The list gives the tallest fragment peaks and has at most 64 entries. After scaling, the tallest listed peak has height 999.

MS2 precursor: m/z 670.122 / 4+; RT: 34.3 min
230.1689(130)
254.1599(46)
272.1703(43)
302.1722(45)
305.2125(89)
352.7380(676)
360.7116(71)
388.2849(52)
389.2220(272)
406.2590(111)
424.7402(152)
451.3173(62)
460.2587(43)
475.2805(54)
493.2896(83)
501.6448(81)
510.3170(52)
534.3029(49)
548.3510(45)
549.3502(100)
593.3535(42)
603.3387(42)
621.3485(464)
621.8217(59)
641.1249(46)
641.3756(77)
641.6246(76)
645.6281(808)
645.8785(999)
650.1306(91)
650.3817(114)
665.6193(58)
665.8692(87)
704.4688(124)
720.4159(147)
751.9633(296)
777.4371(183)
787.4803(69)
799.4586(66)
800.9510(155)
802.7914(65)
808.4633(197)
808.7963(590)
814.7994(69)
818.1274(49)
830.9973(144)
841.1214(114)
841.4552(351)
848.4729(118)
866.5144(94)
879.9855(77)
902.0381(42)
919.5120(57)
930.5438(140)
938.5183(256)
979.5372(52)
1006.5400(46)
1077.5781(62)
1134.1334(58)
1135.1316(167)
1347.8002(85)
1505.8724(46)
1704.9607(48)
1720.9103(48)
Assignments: 254.16 internal PR | 305.21 tag ion | 352.74 y3++ | 406.26 b1 | 451.32 y1 | 475.28 b2-H2O | 493.29 b2 | 534.30 y8+++ | 593.35 a3 | 603.34 b3-H2O | 621.35 b3 | 645.63 parent-H3PO4++++ | 645.88 parent-H3PO4++++ iso1 | 665.62 parent-H2O++++ | 665.87 parent-NH3++++ | 704.47 y3 | 720.42 b4 | 751.96 y8-H3PO4++ | 777.44 b5 | 787.48 y9-H3PO4++ | 800.95 y8++ | 831.00 y10-H3PO4++ | 848.47 b6 | 866.51 y11-H3PO4++ | 879.99 y10++ | 902.04 y12-H3PO4++ | 919.51 b7 | 930.54 y13-H3PO4++ | 938.52 b14-H3PO4++ | 979.54 y13++ | 1006.54 b8 | 1077.58 b9
Likeliest peptide: (+304.21)-TSQVGAASAPAK(+304.21)ES(+79.97)PRK(+304.21)
Probability: 99%
Modified residues: a TMTpro tag on the N-terminus, a TMTpro tag on K12, phosphorylation on S14 and a TMTpro tag on K17; Calculated monoisotopic mass: 2676.4782 Da; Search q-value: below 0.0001; Protein match: Treacle protein (TCOF1, Q13428); Protein positions: 368-384; Organism: Homo sapiens; Observed mass: 2676.459 Da; Residues whose order the peaks leave open: P10-S14, P15-R16

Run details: The study covers Homo sapiens and Bos taurus. The study develops a post-labelling treatment to reverse over-labelling of serine, threonine and tyrosine residues by NHS-ester isobaric (TMT) reagents, aiming to improve identification and quantitation. A BSA/casein digest was treated with methanol, ammonium hydroxide, hydroxylamine or methylamine, and TMTpro-labelled Expi293 human cell peptides were quenched with Tris, hydroxylamine or methylamine, then pooled and phospho-enriched to test compatibility with phosphopeptides. Sample details: strain: Expi293; material: cell line tryptic peptides; treatment: pooled quench conditions; extract: phosphopeptide enriched (Zr IMAC); pooled channels: Tris, hydroxylamine, methylamine quench. Cleavage enzyme: trypsin. Instrument used: Orbitrap Ascend. Fragmentation used: HCD.